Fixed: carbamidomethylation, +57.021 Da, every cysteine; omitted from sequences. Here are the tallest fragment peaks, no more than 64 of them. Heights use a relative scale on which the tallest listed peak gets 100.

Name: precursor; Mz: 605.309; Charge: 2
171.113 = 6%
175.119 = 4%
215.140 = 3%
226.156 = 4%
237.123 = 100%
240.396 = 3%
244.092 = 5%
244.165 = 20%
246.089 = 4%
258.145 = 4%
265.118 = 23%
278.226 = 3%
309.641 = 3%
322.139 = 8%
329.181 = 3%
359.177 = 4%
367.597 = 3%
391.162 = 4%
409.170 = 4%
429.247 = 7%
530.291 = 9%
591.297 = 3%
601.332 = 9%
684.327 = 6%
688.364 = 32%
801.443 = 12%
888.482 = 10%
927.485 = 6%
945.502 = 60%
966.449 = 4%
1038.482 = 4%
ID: TYGSLSATGQPK (firm)
Mods: none; Matched intensity: 85%; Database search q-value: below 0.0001; Source protein: Acetylornithine aminotransferase (argD, O66442); Measured neutral mass: 1208.603 Da; Order not shown by the fragments: T1-Y2, G9-Q10, P11-K12
Peak labels: y2-H2O 226.156, a2 237.123, y2 244.165, int(GSL) 258.145, b2 265.118, b3 322.139, b4-H2O 391.162, b4 409.170, y4 429.247, y5 530.291, y6 601.332, y7 688.364, y8 801.443, y9 888.482, y10-H2O 927.485, y10 945.502, b10 966.449

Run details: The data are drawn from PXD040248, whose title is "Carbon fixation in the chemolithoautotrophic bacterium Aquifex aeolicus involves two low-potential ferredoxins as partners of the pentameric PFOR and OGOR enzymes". The sample is from Aquifex aeolicus. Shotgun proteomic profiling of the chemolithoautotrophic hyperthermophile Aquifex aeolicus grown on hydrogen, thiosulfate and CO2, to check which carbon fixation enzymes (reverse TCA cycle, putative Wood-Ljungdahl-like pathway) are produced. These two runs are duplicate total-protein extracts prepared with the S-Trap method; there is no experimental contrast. The sample: strain: VF5; material: cells; medium: SME mineral medium with thiosulfate under H2/CO2; time: late exponential phase; extract: total protein extract (5% SDS), S-Trap digestion. Proteins were proteolysed with trypsin. Precursors were fragmented using HCD; instrument: Q Exactive.